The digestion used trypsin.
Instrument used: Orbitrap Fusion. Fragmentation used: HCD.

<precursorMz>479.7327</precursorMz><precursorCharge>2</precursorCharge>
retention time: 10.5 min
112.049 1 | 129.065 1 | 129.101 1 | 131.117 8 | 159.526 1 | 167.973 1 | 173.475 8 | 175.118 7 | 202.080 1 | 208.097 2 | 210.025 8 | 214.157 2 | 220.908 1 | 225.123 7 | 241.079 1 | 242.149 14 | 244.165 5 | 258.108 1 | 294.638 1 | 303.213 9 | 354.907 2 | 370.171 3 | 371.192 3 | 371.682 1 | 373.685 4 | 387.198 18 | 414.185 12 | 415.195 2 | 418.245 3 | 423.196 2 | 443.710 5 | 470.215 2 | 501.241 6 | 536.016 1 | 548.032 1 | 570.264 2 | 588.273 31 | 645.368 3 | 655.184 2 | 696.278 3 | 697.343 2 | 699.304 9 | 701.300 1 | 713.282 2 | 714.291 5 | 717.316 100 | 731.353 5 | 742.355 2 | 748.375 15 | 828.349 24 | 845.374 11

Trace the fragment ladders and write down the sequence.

Precursor at m/z 479.7327 and 2+, hence neutral mass 957.451 Da.

y fragments, read from the C-terminus, starting with one water and one proton (19.018):
y1 175.118: +156.100 = R
y3 387.198: +212.080 = a gap (could be D + P, in either order)
y4 501.241: +114.043 = N
y5 588.273: +87.032 = S
y6 717.316: +129.043 = E
y7 845.374: +128.058 = Q
The last y ion falls 113.08 short of MH+, which corresponds to L/I

b ladder (N-terminus first), start = proton (1.007):
b2 242.149: +241.142 = a gap (could be L/I + Q, in either order)
b3 371.192: +129.043 = E

So far the sequence reads LQESN<gap 212.080>R, with masses in place of the unread parts. Any L could be I.

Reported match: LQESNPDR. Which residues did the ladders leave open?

Gap 212.080 -> PD (212.080)
Whole peptide: calculated 957.452 Da, measured 957.451.

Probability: 99%
Matched peaks:
| m/z | ion |
|---|---|
| 175.118 | y(1) |
| 387.198 | y(3) |
| 501.241 | y(4) |
| 588.273 | y(5) |
| 294.638 | y(5)^2 |
| 717.316 | y(6) |
| 845.374 | y(7) |
| 242.149 | b(2) |
| 371.192 | b(3) |
| 370.171 | y(3)-NH3 |
| 570.264 | y(5)-H2O |
| 699.304 | y(6)-H2O |
| 828.349 | y(7)-NH3 |
| 414.185 | y(7)-H2O^2 |
| 225.123 | b(2)-NH3 |
| 214.157 | a(2) |
| 202.080 | int. SN |
| 258.108 | int. QE |